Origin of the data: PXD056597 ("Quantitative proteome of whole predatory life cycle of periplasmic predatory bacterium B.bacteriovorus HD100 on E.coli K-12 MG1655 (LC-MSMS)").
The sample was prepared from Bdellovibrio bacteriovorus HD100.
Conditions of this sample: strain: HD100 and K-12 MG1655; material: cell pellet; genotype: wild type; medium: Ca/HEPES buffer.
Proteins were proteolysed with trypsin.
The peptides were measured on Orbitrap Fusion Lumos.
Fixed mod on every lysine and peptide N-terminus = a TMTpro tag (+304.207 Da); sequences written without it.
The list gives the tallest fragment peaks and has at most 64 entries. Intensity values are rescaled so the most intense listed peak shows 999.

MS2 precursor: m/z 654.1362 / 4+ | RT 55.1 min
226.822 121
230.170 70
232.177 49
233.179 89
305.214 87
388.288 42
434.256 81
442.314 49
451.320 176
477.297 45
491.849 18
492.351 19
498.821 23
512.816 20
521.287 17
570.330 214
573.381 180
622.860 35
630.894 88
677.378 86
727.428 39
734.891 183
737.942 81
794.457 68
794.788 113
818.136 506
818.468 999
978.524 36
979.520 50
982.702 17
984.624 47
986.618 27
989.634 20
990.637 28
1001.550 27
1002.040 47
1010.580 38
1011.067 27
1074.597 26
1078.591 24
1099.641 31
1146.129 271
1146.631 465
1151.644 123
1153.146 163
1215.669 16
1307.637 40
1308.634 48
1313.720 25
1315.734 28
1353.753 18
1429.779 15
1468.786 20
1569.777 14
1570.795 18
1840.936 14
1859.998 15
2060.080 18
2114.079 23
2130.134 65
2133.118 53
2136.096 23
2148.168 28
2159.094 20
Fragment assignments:
- y(1) +K, 451.320
- y(2) 2+ +K, 442.314
- y(3) 2+ +V, 491.849
- y(4) 2+ +Y, 573.381
- y(5) 2+ +D, 630.894
- y(7) 2+ +VD, 737.942
- y(11) 3+, 727.428
- b(1) +E, 434.256
- b(2) +S, 521.287
- b(3) 2+ +K, 477.297
- b(4) 2+ +A, 512.816
- b(5) 2+ +D, 570.330
- b(7) +VD, 1353.753
- b(7) 2+, 677.378
- b(8) +D, 1468.786
- b(8) 2+, 734.891
- tag ion, 305.214
- y(3) 2+ 13C, 492.351
Candidate: ESKADVDDYVKK, confident
Modified residues: only the fixed ones; Molecular formula: C92[13C]28H197N19[15N]8O35; Precursor mass error: -0.4 ppm; Matched intensity: 26%; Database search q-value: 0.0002; From protein: Small ribosomal subunit protein bS1 (rpsA, Q6MP05); Location: 559-570; Protein's organism: Bdellovibrio bacteriovorus